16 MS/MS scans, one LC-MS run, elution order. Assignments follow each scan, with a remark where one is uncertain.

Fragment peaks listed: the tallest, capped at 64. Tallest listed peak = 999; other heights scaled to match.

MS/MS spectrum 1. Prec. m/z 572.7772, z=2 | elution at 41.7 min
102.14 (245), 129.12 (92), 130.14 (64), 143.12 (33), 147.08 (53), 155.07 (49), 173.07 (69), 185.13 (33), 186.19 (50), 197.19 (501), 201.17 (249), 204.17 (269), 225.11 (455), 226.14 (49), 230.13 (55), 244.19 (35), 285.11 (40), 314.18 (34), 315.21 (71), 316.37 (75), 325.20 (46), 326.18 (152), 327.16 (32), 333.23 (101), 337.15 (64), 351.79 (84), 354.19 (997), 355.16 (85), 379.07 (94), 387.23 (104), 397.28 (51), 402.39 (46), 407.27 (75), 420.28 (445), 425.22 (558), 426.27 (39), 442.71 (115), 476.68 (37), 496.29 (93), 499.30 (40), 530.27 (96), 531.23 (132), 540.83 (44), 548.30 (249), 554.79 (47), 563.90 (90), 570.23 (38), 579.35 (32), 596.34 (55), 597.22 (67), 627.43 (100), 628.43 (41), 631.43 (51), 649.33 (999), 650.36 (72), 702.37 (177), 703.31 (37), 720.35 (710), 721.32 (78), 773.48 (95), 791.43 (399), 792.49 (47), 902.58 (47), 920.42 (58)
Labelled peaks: 147.08 y(1) | 204.17 y(2) | 333.23 y(3) | 420.28 y(4) | 548.30 y(5) | 649.33 y(6) | 325.20 y(6)++ | 720.35 y(7) | 791.43 y(8) | 920.42 y(9) | 225.11 b(2) | 354.19 b(3) | 425.22 b(4) | 496.29 b(5) | 597.22 b(6) | 129.12 y(1)-H2O | 186.19 y(2)-H2O | 315.21 y(3)-H2O | 530.27 y(5)-H2O | 531.23 y(5)-NH3 | 631.43 y(6)-H2O | 702.37 y(7)-H2O | 351.79 y(7)-H2O++ | 773.48 y(8)-H2O | 387.23 y(8)-H2O++ | 337.15 b(3)-NH3 | 407.27 b(4)-H2O | 579.35 b(6)-H2O | 197.19 a(2) | 326.18 a(3) | 397.28 a(4) | 563.90 prec-H2O++ | 355.16 b(3) isotope | 426.27 b(4) isotope | 650.36 y(6) isotope | 721.32 y(7) isotope | 792.49 y(8) isotope
Candidate: (-17.03)-QLEAATQSEGK
Match probability: 99%

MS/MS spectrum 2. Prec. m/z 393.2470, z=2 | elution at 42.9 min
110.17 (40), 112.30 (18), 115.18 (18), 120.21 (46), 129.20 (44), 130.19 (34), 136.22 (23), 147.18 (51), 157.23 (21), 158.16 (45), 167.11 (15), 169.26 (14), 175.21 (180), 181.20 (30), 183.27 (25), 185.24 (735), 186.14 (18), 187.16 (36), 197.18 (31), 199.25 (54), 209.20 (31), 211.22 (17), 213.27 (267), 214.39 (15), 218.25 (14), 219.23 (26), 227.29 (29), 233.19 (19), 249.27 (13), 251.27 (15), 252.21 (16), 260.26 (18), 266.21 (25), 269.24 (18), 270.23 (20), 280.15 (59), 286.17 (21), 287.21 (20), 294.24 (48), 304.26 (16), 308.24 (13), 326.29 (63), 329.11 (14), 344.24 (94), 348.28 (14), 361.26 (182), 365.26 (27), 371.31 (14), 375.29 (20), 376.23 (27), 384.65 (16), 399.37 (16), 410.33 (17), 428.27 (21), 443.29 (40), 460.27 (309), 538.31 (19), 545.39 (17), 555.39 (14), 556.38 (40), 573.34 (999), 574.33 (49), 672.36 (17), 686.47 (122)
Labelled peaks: 175.21 y(1) | 361.26 y(3) | 460.27 y(4) | 573.34 y(5) | 686.47 y(6) | 213.27 b(2) | 326.29 b(3) | 157.23 y(1)-H2O | 158.16 y(1)-NH3 | 286.17 y(2)-H2O | 443.29 y(4)-NH3 | 556.38 y(5)-NH3 | 185.24 a(2) | 574.33 y(5) isotope
Candidate: VILVGER
Match probability: 95%

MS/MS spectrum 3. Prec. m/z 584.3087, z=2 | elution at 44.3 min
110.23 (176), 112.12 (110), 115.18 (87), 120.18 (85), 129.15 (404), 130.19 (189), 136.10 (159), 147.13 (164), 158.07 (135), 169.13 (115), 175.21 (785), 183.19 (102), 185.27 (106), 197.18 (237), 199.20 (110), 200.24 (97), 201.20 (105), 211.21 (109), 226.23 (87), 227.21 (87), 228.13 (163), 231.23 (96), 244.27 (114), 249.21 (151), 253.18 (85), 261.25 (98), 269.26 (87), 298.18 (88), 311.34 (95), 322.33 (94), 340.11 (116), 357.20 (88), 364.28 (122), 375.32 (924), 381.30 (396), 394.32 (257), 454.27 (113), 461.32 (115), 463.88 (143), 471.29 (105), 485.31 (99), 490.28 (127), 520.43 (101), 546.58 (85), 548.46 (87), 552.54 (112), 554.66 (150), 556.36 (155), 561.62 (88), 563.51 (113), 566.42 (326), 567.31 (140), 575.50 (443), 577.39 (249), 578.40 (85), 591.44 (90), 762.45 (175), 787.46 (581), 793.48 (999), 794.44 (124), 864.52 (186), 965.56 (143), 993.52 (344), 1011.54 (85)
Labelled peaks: 175.21 y(1) | 375.32 y(3) | 490.28 y(4) | 577.39 y(5) | 787.46 y(7) | 394.32 y(7)++ | 112.12 b(1) | 381.30 b(3) | 591.44 b(5) | 793.48 b(7) | 864.52 b(8) | 993.52 b(9) | 357.20 y(3)-H2O | 364.28 b(3)-NH3 | 461.32 b(4)-NH3 | 197.18 a(2) | 575.50 prec-H2O++ | 578.40 y(5) isotope | 794.44 b(7) isotope
Candidate: (-17.03)-QIRPLSDAER
Match probability: 99%

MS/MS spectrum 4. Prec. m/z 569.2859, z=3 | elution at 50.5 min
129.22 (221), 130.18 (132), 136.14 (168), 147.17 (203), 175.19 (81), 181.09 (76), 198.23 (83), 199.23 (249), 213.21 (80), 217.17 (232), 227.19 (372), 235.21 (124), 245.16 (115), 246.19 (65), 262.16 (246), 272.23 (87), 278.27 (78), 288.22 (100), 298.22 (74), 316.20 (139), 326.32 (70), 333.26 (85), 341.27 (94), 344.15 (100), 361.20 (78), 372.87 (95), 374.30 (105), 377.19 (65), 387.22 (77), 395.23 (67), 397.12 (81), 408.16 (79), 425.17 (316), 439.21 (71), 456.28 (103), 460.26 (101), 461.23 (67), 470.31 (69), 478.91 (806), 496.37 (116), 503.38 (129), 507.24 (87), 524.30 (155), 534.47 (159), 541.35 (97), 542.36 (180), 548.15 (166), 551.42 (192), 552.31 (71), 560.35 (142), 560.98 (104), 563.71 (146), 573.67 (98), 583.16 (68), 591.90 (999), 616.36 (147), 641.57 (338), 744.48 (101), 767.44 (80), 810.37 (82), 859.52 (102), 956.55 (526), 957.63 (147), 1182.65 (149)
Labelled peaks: 147.17 y(1) | 374.30 y(4) | 503.38 y(5) | 616.36 y(6) | 744.48 y(7) | 372.87 y(7)++ | 859.52 y(8) | 956.55 y(9) | 478.91 y(9)++ | 1182.65 y(11) | 591.90 y(11)++ | 395.23 y(11)+++ | 641.57 y(12)++ | 262.16 b(2) | 425.17 b(3) | 213.21 b(3)++ | 524.30 b(4) | 129.22 y(1)-H2O | 534.47 y(10)-H2O++ | 408.16 b(3)-NH3 | 507.24 b(4)-NH3 | 397.12 a(3) | 563.71 prec-H2O+++ | 136.14 imm Y | 957.63 y(9) isotope
Candidate: M(+15.99)NYVPEPDKIEAGVK
Match probability: 99%

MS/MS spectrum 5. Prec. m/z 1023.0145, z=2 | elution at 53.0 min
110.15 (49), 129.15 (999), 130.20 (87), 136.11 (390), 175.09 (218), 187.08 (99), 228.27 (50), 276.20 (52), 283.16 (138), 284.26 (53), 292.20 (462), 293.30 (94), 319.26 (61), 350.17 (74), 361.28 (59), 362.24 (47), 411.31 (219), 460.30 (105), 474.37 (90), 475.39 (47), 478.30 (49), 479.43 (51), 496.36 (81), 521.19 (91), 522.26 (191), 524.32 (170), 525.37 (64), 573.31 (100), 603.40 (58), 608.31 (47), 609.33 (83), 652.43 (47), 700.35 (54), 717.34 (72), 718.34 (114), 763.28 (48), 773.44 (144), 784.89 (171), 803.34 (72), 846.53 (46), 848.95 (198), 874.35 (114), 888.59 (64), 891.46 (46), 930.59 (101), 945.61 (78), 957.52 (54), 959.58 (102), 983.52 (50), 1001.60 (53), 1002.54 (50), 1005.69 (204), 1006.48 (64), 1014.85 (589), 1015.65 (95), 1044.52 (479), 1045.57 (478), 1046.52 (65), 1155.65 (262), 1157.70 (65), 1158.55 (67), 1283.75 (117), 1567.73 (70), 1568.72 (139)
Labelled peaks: 175.09 y(1) | 361.28 y(3) | 474.37 y(4) | 603.40 y(5) | 717.34 y(6) | 846.53 y(7) | 1044.52 y(9) | 1157.70 y(10) | 1567.73 y(14) | 784.89 y(14)++ | 848.95 y(15)++ | 187.08 b(2) | 350.17 b(3) | 478.30 b(4) | 888.59 b(8) | 1001.60 b(9) | 700.35 y(6)-NH3 | 460.30 b(4)-H2O | 983.52 b(9)-H2O | 1014.85 prec-NH3++ | 136.11 imm Y
Candidate: GEYKPGQQIPTENELSVR
Match probability: 99%

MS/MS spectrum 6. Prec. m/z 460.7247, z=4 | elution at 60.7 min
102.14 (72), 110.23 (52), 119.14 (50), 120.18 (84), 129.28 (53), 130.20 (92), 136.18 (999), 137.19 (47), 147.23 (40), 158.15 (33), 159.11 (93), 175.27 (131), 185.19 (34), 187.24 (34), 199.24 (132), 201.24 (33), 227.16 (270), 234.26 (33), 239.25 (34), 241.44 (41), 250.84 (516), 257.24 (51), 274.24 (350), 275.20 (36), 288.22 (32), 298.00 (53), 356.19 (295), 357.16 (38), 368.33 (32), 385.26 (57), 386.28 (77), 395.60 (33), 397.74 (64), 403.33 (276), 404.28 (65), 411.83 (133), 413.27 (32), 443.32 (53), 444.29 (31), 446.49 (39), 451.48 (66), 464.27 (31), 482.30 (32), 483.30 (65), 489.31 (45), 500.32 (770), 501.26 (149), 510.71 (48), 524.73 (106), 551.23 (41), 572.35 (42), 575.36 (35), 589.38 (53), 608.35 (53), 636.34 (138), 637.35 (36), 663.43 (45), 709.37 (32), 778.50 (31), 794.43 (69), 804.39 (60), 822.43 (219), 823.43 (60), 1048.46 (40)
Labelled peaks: 175.27 y(1) | 274.24 y(2) | 403.33 y(3) | 500.32 y(4) | 250.84 y(4)++ | 663.43 y(5) | 489.31 b(4) | 636.34 b(5) | 822.43 b(6) | 411.83 b(6)++ | 1048.46 b(8) | 524.73 b(8)++ | 589.38 b(9)++ | 158.15 y(1)-NH3 | 257.24 y(2)-NH3 | 385.26 y(3)-H2O | 386.28 y(3)-NH3 | 482.30 y(4)-H2O | 483.30 y(4)-NH3 | 804.39 b(6)-H2O | 608.35 a(5) | 794.43 a(6) | 110.23 imm H | 120.18 imm F | 136.18 imm Y | 159.11 imm W | 404.28 y(3) isotope | 501.26 y(4) isotope | 637.35 b(5) isotope | 823.43 b(6) isotope
Candidate: LHTHFWPEEYPEVR
Match probability: 99%

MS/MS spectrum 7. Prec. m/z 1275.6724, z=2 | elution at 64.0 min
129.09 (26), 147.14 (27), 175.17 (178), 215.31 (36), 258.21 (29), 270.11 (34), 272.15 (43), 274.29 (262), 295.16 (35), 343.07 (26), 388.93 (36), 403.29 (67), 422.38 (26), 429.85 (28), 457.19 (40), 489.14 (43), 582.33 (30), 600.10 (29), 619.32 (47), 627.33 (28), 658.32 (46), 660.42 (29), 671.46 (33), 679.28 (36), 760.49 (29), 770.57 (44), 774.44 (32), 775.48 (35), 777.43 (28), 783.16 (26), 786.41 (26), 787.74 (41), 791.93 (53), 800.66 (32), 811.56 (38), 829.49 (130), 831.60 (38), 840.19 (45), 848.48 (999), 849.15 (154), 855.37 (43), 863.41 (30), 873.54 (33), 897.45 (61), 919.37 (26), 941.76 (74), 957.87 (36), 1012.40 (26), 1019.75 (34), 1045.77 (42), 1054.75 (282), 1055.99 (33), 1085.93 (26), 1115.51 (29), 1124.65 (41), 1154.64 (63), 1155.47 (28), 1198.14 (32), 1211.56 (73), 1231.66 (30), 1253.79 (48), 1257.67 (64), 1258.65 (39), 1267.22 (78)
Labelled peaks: 175.17 y(1) | 274.29 y(2) | 403.29 y(3) | 619.32 y(5) | 829.49 y(7) | 1115.51 y(10) | 848.48 y(15)++ | 1054.75 y(19)++ | 1154.64 y(21)++ | 855.37 b(8) | 1124.65 b(10) | 811.56 y(7)-H2O | 215.31 a(2)
Candidate: LEAEPEADLRPTLTGKPLSEEVR
Match probability: 99%

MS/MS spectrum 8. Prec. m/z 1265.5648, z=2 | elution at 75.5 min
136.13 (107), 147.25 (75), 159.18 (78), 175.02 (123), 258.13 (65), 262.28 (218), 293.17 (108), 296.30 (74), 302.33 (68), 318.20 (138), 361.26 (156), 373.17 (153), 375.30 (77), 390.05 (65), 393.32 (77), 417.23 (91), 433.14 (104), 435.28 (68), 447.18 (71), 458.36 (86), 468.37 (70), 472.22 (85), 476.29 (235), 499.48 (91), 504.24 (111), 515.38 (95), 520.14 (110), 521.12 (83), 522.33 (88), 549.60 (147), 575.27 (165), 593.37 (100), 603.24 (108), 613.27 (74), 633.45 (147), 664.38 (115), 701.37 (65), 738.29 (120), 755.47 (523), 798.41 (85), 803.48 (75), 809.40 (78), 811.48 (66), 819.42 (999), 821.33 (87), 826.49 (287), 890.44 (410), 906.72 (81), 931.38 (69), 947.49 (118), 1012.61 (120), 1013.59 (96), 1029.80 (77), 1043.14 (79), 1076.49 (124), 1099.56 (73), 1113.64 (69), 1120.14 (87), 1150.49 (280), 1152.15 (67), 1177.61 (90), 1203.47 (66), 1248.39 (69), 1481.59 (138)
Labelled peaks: 175.02 y(1) | 262.28 y(2) | 361.26 y(3) | 476.29 y(4) | 575.27 y(5) | 819.42 y(7) | 890.44 y(8) | 1076.49 y(9) | 1177.61 y(10) | 258.13 b(3) | 603.24 b(6)-H2O | 393.32 a(4) | 522.33 a(5) | 593.37 a(6) | 664.38 a(7) | 136.13 imm Y
Candidate: VSAYEAADDGLNM(+15.99)TWAPM(+15.99)VDVSR
Match probability: 90%

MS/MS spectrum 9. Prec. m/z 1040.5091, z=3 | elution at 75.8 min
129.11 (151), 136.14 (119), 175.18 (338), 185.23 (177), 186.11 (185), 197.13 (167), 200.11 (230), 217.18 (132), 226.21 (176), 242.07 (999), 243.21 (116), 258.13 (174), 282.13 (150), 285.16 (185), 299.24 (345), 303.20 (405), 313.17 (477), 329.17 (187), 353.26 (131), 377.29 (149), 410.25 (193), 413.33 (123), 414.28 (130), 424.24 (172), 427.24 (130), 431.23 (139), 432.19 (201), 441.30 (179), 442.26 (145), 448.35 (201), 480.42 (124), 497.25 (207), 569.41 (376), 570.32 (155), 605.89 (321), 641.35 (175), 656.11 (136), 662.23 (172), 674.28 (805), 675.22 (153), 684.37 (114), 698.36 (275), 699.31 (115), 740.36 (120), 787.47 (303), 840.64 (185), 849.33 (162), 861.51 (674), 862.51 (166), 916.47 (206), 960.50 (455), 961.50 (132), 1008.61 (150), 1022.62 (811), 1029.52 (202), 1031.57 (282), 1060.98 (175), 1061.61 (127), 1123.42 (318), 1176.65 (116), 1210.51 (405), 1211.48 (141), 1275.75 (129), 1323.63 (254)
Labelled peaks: 175.18 y(1) | 303.20 y(2) | 432.19 y(3) | 569.41 y(4) | 698.36 y(5) | 861.51 y(6) | 431.23 y(6)++ | 960.50 y(7) | 1123.42 y(8) | 1210.51 y(9) | 605.89 y(9)++ | 1323.63 y(10) | 1060.98 y(18)++ | 1275.75 y(22)++ | 129.11 b(2) | 242.07 b(3) | 313.17 b(4) | 441.30 b(5) | 641.35 b(7) | 740.36 b(15)++ | 414.28 y(3)-H2O | 424.24 b(5)-NH3 | 662.23 y(17)+++ or y(10)++ | 840.64 b(17)-H2O++ or y(14)-H2O++ | 849.33 y(14)++ or b(17)++ | 136.14 imm Y | 699.31 y(5) isotope | 862.51 y(6) isotope | 961.50 y(7) isotope | 1211.48 y(9) isotope
Candidate: GALAQEATQEHGTQGFAVLSYVYEHEKR
Match probability: 99%

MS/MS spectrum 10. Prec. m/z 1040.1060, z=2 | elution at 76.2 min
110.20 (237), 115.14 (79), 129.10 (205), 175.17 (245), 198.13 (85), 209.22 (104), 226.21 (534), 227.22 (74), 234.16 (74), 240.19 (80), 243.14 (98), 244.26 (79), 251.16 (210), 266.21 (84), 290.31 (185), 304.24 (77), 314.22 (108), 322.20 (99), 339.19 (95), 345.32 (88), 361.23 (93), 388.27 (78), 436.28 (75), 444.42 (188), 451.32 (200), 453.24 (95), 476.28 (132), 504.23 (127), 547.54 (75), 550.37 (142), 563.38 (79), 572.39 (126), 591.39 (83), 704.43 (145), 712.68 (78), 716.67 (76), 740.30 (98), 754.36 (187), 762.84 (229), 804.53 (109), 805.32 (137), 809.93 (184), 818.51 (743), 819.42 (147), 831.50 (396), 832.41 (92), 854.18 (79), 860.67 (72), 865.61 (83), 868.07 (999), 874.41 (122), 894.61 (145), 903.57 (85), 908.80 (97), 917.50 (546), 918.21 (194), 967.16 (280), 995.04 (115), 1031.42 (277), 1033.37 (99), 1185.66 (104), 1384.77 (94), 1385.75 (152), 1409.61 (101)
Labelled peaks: 345.32 y(3) | 444.42 y(4) | 572.39 y(5) | 894.61 y(8) | 504.23 b(4) | 716.67 b(6) | 831.50 b(7) | 1185.66 b(10) | 818.51 b(14)++ | 868.07 b(15)++ | 917.50 b(16)++ | 967.16 b(17)++ | 476.28 a(4) | 129.10 a(1) or y(1)-H2O | 1031.42 prec-H2O++ | 110.20 imm H | 832.41 b(7) isotope
Candidate: RYALLVDQLIGQHQVVVK
Match probability: 99%

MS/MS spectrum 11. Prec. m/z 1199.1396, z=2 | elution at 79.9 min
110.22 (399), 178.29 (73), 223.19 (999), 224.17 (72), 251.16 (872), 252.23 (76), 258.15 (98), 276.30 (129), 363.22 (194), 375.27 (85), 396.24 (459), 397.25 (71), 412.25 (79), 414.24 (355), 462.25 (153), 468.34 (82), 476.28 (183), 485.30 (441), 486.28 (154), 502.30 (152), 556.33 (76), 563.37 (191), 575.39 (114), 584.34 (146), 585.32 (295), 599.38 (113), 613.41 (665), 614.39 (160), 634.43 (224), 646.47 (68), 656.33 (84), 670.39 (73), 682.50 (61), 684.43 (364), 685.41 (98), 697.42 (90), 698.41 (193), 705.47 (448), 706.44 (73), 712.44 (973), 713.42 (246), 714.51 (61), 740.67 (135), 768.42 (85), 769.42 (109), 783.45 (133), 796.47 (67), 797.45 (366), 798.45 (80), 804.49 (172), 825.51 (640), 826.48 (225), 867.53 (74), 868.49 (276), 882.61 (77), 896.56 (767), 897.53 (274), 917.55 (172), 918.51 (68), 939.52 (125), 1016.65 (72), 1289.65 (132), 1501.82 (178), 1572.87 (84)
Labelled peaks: 276.30 y(2) | 375.27 y(3) | 476.28 y(4) | 563.37 y(5) | 634.43 y(6) | 705.47 y(7) | 804.49 y(8) | 917.55 y(9) | 1016.65 y(10) | 1289.65 y(13) | 251.16 b(2) | 414.24 b(3) | 485.30 b(4) | 613.41 b(5) | 712.44 b(6) | 825.51 b(7) | 896.56 b(8) | 740.67 b(14)++ | 258.15 y(2)-H2O | 396.24 b(3)-H2O | 223.19 a(2) | 585.32 a(5) | 684.43 a(6) | 868.49 a(8) | 486.28 b(4) isotope | 614.39 b(5) isotope | 706.44 y(7) isotope | 713.42 b(6) isotope | 826.48 b(7) isotope | 897.53 b(8) isotope | 918.51 y(9) isotope
Candidate: HIYAQVIAPNGSEVLVAASTVEK via the M+1 peak
Match probability: 90%

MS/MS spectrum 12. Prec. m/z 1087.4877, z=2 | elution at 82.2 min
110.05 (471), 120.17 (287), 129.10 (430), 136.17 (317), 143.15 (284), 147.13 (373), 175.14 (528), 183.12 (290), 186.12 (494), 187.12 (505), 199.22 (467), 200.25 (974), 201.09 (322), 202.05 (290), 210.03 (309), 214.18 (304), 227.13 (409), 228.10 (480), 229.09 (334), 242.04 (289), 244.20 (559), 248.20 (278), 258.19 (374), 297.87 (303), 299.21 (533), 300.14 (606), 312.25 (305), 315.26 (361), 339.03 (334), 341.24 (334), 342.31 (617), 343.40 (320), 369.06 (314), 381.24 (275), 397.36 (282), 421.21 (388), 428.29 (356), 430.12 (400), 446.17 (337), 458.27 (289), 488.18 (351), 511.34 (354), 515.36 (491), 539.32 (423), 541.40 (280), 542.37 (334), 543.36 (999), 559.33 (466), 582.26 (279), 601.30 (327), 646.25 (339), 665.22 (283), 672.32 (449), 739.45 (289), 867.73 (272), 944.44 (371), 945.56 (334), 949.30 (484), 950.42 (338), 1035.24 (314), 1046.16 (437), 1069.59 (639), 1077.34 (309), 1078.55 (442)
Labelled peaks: 147.13 y(1) | 341.24 y(3) | 488.18 y(4) | 187.12 b(2) | 244.20 b(3) | 315.26 b(4) | 430.12 b(5) | 543.36 b(6) | 672.32 b(7) | 129.10 y(1)-H2O | 186.12 y(2)-H2O | 1078.55 prec-H2O++ | 110.05 imm H
Candidate: DAGADIEVGEDWISLDM(+15.99)HGK
Match probability: 90%

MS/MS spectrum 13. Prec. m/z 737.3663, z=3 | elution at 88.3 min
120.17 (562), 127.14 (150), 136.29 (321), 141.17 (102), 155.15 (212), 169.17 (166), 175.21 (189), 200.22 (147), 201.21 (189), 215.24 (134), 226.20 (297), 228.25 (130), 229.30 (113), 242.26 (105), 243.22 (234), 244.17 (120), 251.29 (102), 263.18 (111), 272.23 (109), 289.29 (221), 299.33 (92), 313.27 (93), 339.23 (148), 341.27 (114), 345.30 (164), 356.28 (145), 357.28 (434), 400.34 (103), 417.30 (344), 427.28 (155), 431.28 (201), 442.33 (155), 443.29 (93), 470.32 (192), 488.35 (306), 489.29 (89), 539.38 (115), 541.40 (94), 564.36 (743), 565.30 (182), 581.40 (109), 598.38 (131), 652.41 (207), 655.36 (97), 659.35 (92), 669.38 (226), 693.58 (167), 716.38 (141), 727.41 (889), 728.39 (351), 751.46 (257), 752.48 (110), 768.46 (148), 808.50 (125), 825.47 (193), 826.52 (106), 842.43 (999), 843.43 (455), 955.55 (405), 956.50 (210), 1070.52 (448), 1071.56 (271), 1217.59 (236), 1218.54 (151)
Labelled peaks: 175.21 y(1) | 289.29 y(2) | 417.30 y(3) | 564.36 y(4) | 727.41 y(5) | 842.43 y(6) | 955.55 y(7) | 1070.52 y(8) | 1217.59 y(9) | 693.58 y(11)++ | 243.22 b(2) | 357.28 b(3) | 470.32 b(4) | 598.38 b(5) | 669.38 b(6) | 768.46 b(7) | 825.47 b(8) | 272.23 y(2)-NH3 | 339.23 b(3)-H2O | 652.41 b(6)-NH3 | 751.46 b(7)-NH3 | 808.50 b(8)-NH3 | 488.35 b(10)-H2O++ | 215.24 a(2) | 442.33 a(4) | 120.17 imm F | 136.29 imm Y | 565.30 y(4) isotope | 728.39 y(5) isotope | 752.48 b(7)-NH3 isotope | 826.52 b(8) isotope | 843.43 y(6) isotope | 956.50 y(7) isotope | 1071.56 y(8) isotope | 1218.54 y(9) isotope
Candidate: LENLQAVGPAFDLDYFQNR
Match probability: 99%

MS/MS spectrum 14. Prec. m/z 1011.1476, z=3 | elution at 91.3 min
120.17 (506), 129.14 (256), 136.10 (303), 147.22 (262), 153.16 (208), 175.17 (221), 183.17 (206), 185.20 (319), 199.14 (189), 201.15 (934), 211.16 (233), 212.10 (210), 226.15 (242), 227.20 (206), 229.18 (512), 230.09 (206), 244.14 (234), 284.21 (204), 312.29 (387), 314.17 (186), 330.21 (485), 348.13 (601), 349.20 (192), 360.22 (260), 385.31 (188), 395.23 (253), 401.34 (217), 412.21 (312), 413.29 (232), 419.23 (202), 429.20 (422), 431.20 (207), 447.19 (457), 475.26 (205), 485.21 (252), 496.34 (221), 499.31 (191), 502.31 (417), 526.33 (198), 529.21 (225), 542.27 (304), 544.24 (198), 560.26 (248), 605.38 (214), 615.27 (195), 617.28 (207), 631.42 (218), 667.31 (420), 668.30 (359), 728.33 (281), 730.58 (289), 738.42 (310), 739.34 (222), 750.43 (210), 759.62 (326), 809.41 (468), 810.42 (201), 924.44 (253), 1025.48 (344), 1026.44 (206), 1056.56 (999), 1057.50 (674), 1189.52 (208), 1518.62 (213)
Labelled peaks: 147.22 y(1) | 395.23 y(3) | 496.34 y(4) | 667.31 y(6) | 738.42 y(7) | 809.41 y(8) | 924.44 y(9) | 1025.48 y(10) | 759.62 y(14)++ | 201.15 b(2) | 348.13 b(3) | 447.19 b(4) | 560.26 b(5) | 631.42 b(6) | 129.14 y(1)-H2O | 750.43 y(14)-H2O++ | 330.21 b(3)-H2O | 429.20 b(4)-H2O | 542.27 b(5)-H2O | 728.33 b(7)-H2O | 419.23 a(4) | 120.17 imm F | 136.10 imm Y | 810.42 y(8) isotope | 1026.44 y(10) isotope
Candidate: EAFVLADGQNELQVPMTYTDAAGNTFTK
Match probability: 99%

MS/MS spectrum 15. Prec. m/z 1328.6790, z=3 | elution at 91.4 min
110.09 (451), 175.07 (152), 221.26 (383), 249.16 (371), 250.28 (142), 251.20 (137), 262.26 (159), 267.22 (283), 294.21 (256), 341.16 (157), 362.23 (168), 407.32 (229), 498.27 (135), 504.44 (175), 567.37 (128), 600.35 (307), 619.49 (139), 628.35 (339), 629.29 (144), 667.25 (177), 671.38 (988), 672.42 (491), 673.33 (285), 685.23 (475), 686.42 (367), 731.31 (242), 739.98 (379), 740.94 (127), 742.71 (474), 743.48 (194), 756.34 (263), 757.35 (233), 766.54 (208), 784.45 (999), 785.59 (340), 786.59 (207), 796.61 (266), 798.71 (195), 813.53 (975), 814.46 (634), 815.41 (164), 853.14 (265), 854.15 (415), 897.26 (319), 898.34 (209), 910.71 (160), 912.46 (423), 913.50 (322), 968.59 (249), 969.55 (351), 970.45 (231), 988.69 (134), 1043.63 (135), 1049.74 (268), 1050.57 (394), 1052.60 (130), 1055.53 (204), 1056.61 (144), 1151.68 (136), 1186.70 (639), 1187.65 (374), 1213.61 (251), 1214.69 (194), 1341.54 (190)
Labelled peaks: 175.07 y(1) | 262.26 y(2) | 671.38 y(7) | 813.53 y(9) | 407.32 y(9)++ | 912.46 y(10) | 1049.74 y(11) | 739.98 y(14)++ | 796.61 y(15)++ | 853.14 y(16)++ | 910.71 y(17)++ | 988.69 y(19)++ | 1052.60 y(20)++ | 249.16 b(2) | 362.23 b(3) | 628.35 b(5) | 685.23 b(6) | 784.45 b(7) | 968.59 b(9) | 1055.53 b(10) | 1043.63 y(20)-H2O++ | 221.26 a(2) | 600.35 a(5) | 110.09 imm H | 629.29 b(5) isotope | 672.42 y(7) isotope | 785.59 b(7) isotope | 814.46 y(9) isotope | 1056.61 b(10) isotope
Candidate: TFLEHGVLASLNTDDPAVQGVDIIHEYHVAAPAAGLSR
Match probability: 99%

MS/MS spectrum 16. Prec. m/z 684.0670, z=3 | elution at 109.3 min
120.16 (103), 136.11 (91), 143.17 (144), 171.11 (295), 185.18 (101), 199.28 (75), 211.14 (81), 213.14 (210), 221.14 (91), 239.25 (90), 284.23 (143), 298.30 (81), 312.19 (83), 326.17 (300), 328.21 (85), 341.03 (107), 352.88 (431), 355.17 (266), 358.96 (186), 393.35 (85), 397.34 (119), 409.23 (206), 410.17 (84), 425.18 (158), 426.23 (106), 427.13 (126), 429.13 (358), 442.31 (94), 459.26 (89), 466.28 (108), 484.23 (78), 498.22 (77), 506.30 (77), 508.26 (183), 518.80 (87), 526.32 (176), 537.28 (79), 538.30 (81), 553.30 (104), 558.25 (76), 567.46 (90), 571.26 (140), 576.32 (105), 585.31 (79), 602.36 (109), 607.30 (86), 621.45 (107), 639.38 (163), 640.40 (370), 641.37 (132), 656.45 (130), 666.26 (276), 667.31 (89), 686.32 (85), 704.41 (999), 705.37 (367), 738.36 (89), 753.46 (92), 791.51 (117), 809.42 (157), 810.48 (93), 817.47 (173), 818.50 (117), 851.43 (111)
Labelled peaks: 393.35 y(3) | 506.30 y(4) | 607.30 y(5) | 704.41 y(6) | 352.88 y(6)++ | 817.47 y(7) | 621.45 y(11)++ | 171.11 b(2) | 284.23 b(3) | 809.42 b(8) | 791.51 b(8)-H2O | 143.17 a(2) | 705.37 y(6) isotope | 810.48 b(8) isotope | 818.50 y(7) isotope
Candidate: AVIPDLTVPDLVIPTLM(+15.99)VK
Match probability: 50%
Competing matches: AVLPDLTVPDLVIPTLM(+15.99)VK, probability 50%

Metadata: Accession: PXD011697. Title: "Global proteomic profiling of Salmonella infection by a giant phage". Recorded for this sample: organism: Salmonella enterica serovar Typhimurium; material: cells; medium: M9CA medium with glucose. The enzyme used for digestion was trypsin. MS used: Orbitrap Fusion Lumos. Fragments were measured at unit resolution, so match them within 0.5 m/z.